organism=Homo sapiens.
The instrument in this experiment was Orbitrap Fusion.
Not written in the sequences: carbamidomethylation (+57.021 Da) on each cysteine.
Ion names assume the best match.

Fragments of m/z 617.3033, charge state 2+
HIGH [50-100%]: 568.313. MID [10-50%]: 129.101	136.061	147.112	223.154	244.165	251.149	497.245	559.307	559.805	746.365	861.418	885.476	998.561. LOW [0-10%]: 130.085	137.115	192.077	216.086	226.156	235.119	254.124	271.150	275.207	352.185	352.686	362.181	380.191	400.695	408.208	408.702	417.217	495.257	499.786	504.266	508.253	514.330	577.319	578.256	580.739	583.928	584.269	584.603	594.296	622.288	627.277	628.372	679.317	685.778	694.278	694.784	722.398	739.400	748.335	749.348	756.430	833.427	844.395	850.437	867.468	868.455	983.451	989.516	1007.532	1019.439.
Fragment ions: y1 +K 147.112, y2 +K 275.207, y8 983.451, b2 +HL 251.149, b3 +E 380.191, b4 +Q 508.253, b5 +N 622.288, b6 +G 679.317, y1-H2O 129.101, y1-NH3 130.085, y5-H3PO4 514.330, y5-H2O 594.296, y6-H3PO4 628.372, y7-H3PO4 756.430, y8-H3PO4 885.476, y9-H3PO4 998.561, y9-H3PO4++ 499.786, b3-H2O 362.181, b7-H3PO4 748.335, b8-H3PO4 861.418, b9-H3PO4 989.516, b9-H3PO4++ 495.257, a2 223.154, parent-H3PO4++ 568.313, b7-H3PO4 isotope 749.348
Putative IDs:
* HLEQNGS[+79.9663]LKK (prob. 99%)
Modifications: phosphorylation on S7 | Formula: C49H85N16O19P | Explained intensity: 65% | Cleavages seen: 7 of 9